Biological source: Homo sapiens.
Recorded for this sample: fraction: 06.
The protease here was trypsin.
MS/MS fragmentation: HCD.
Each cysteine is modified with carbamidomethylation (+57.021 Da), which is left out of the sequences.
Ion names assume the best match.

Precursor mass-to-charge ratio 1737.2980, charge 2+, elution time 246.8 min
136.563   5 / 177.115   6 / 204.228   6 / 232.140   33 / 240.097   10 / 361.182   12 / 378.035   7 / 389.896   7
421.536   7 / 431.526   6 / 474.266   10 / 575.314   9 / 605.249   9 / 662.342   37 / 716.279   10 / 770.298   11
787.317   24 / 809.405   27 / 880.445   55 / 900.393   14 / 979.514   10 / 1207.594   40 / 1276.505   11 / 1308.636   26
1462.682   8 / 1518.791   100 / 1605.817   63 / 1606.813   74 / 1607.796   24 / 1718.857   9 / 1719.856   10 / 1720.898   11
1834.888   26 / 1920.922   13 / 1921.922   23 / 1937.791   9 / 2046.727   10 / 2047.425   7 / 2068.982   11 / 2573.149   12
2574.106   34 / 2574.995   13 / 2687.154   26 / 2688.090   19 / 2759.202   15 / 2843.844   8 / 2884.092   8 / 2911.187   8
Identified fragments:
232.140,y2
361.182,y3
474.266,y4
575.314,y5
662.342,y6
809.405,y7
880.445,y8
979.514,y9
1207.594,y12
1308.636,y13
1518.791,y15
1605.817,y16
1920.922,y19
2573.149,y24
716.279,b7
787.317,b8
900.393,b9
1276.505,b12
770.298,b8-NH3
1937.791,b18-NH3
1606.813,y16 isotope
1921.922,y19 isotope
Best match: TGGDEQQALCTDEFSDISPLTGGNVAFSTLEGR isolated at M+1, probability 0.90
Mods: only the fixed ones
Calculated mass: 3471.5736 Da
Intensity explained: 67%
Precursor neutral mass: 3472.581 Da (M+1 peak)